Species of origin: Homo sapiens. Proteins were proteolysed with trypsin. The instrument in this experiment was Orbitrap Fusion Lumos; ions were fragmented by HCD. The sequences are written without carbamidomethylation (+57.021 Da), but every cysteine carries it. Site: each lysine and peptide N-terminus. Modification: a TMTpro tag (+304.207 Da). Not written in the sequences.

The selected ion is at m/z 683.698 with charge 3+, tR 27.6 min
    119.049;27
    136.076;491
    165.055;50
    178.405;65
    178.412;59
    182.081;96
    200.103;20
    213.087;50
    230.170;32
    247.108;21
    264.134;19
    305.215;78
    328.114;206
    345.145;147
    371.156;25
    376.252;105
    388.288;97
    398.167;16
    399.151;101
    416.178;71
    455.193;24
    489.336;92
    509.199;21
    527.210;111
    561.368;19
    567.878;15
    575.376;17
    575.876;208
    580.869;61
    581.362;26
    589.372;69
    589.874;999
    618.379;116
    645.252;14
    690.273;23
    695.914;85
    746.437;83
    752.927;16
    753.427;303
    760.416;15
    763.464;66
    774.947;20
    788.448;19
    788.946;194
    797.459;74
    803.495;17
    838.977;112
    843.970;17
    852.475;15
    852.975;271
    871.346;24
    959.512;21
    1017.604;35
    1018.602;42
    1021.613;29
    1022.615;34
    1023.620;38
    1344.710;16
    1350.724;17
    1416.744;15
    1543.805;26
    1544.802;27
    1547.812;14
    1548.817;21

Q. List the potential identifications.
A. ALEQKPDDAQYY - very high

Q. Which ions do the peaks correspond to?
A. [(182.08, "y1 +Y"), (345.15, "y2 +Y"), (871.35, "y7"), (376.25, "b1 +A"), (489.34, "b2 +L"), (618.38, "b3 +E"), (746.44, "b4 +Q"), (589.87, "b5(2+) +K"), (695.91, "b7(2+) +PD"), (753.43, "b8(2+) +D"), (788.95, "b9(2+) +A"), (852.98, "b10(2+) +Q"), (455.19, "y3-H2O"), (527.21, "y4-NH3"), (580.87, "b5-H2O(2+)"), (581.36, "b5-NH3(2+)"), (843.97, "b10-H2O(2+)"), (200.10, "int. AQ"), (213.09, "int. PD"), (328.11, "int. PDD"), (399.15, "int. PDDA"), (561.37, "int. QK"), (690.27, "int. PDDAQY"), (760.42, "int. KPDD"), (803.50, "int. LEQK"), (136.08, "Imm-Y"), (305.22, "whole tag")]

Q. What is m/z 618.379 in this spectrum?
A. At m/z 618.379 the ion is b3, which denotes the first 3 residues (ALE), charge 1+.

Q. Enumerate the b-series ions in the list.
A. b1, b2, b3, b4, b5, b7, b8, b9 and b10.